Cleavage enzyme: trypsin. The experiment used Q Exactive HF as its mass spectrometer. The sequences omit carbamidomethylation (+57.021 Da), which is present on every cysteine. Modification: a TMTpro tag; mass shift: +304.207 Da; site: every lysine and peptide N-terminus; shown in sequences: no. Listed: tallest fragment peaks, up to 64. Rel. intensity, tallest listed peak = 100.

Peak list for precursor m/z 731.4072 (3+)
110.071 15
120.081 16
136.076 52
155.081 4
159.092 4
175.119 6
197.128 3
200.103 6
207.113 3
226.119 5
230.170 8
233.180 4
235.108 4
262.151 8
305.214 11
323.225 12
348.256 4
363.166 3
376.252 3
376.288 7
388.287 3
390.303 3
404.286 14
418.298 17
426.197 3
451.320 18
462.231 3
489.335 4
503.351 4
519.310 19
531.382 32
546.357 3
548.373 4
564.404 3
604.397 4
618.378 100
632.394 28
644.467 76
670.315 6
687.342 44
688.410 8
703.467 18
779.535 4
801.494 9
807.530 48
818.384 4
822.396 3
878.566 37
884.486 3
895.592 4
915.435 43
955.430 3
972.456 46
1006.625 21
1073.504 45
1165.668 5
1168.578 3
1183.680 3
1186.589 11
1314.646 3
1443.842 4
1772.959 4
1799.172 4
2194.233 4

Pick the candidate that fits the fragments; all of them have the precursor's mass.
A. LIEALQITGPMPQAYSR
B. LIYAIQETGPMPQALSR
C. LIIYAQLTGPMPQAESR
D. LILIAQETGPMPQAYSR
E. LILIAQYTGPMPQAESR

Which one? C, LIIYAQLTGPMPQAESR. Matched b and y ion counts: 4 for A, 8 for B, 16 for C, 5 for D and 11 for E.

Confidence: 99%
Peak assignments: Y immonium 136.076, GP internal 155.081, y1 175.119, AQ internal 200.103, YA-CO internal 207.113, PQ internal 226.119, YA internal 235.108, y2 262.151, tag ion 305.214, YAQ internal 363.166, a1 390.303, b1 418.298, PQAE internal 426.197, y4 462.231, b2 531.382, b3 644.467, y6-NH3 670.315, y6 687.342, a4 779.535, b4 807.530, y7 818.384, b5 878.566, y8 915.435, y9-NH3 955.430, y9 972.456, b6 1006.625, y10 1073.504, y11-H2O 1168.578, y11 1186.589, y12 1314.646